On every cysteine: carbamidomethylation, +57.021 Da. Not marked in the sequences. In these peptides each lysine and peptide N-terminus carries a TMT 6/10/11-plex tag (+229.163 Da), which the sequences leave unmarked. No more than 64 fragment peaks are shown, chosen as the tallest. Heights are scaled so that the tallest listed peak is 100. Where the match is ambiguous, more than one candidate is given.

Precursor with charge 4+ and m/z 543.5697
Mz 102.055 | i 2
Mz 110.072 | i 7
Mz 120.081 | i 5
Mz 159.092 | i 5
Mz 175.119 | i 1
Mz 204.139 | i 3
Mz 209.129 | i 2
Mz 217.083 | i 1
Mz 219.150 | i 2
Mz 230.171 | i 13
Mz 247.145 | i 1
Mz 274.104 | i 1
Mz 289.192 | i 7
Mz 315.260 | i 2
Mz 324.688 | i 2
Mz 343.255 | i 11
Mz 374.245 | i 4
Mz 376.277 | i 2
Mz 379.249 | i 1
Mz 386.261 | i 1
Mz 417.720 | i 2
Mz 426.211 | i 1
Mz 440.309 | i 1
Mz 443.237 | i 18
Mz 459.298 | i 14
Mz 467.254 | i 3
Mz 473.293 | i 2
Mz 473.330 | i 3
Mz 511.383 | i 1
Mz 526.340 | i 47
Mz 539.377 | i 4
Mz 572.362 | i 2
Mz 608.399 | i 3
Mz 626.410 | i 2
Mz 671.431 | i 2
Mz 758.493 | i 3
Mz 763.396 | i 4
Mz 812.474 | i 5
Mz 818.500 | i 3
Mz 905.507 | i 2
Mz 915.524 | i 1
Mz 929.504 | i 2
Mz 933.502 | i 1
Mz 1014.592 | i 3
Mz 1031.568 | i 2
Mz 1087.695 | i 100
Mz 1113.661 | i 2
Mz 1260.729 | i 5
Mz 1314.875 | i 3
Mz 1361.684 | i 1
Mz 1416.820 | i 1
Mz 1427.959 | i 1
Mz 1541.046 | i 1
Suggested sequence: LPVSEGVFVVKDPNGR
Reliability: 0.99
Modifications: only the fixed ones; Calculated monoisotopic mass: 2170.2516 Da; Backbone bonds with an ion: 12 of 15; Protein match: Lysosomal alpha-mannosidase (MAN2B1, O00754); Protein positions: 528-543; Precursor neutral mass: 2170.250 Da
Fragment ions: Imm-E = 102.055 | Imm-F = 120.081 | y1+ = 175.119 | whole tag = 230.171 | internal SEG = 274.104 | a1+ = 315.260 | b1+ = 343.255 | y4-NH3+ = 426.211 | b2+ = 440.309 | y4+ = 443.237 | a3+ = 511.383 | b3+ = 539.377 | internal VKD = 572.362 | b4-H2O+ = 608.399 | b4+ = 626.410 | internal VVKD = 671.431 | b6+ = 812.474 | y6+ = 915.524 | y7+ = 1014.592 | y8+ = 1113.661 | y9+ = 1260.729 | y11+ = 1416.820

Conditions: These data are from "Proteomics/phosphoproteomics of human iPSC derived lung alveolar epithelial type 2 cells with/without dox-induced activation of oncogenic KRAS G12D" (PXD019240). The sample originates from Homo sapiens. Experimental condition: strain: iPSC line with NKX2-1 GFP and SFTPC tdTomato reporters; material: iPSC-derived alveolar epithelial type 2 cells; genotype: doxycycline-inducible KRAS G12D in AAVS1; extract: whole proteome; tmt mix: doxycycline vs vehicle. The proteins had been digested by trypsin. The peptides were measured on Q Exactive HF-X. Peaks come from MaxQuant's processed lists, in which most multiply charged fragments are given as 1+.